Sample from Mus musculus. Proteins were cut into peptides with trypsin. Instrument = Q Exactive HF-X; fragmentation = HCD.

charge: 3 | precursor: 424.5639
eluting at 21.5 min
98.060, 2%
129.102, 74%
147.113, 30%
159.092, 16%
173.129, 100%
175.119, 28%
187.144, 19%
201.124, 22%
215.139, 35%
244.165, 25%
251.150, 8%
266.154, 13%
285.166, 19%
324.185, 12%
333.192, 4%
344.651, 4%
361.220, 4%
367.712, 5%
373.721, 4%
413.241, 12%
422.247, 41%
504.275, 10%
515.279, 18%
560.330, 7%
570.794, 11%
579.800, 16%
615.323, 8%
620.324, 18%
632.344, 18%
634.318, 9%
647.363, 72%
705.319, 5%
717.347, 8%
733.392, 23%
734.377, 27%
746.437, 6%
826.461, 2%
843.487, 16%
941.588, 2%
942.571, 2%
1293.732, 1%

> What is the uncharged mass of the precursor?
Using (m/z − 1.00728) × 3, the mass is 1270.670 Da.

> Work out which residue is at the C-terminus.
Lysine, written K.

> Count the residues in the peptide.
The peptide is 11 residues long.

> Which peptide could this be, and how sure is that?
LEGEPSMRKPK
Estimated confidence: 99%

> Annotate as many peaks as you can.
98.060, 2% [n/a]
129.102, 74% [y1-H2O]
147.113, 30% [y1]
159.092, 16% [n/a]
173.129, 100% [n/a]
175.119, 28% [n/a]
187.144, 19% [n/a]
201.124, 22% [n/a]
215.139, 35% [a2]
244.165, 25% [y2]
251.150, 8% [n/a]
266.154, 13% [n/a]
285.166, 19% [n/a]
324.185, 12% [n/a]
333.192, 4% [n/a]
344.651, 4% [n/a]
361.220, 4% [n/a]
367.712, 5% [n/a]
373.721, 4% [y6^2]
413.241, 12% [y7-H2O^2]
422.247, 41% [y7^2]
504.275, 10% [n/a]
515.279, 18% [y9^2]
560.330, 7% [n/a]
570.794, 11% [y10-H2O^2]
579.800, 16% [y10^2]
615.323, 8% [n/a]
620.324, 18% [n/a]
632.344, 18% [n/a]
634.318, 9% [n/a]
647.363, 72% [n/a]
705.319, 5% [n/a]
717.347, 8% [n/a]
733.392, 23% [n/a]
734.377, 27% [n/a]
746.437, 6% [y6]
826.461, 2% [y7-NH3]
843.487, 16% [y7]
941.588, 2% [n/a]
942.571, 2% [n/a]
1293.732, 1% [n/a]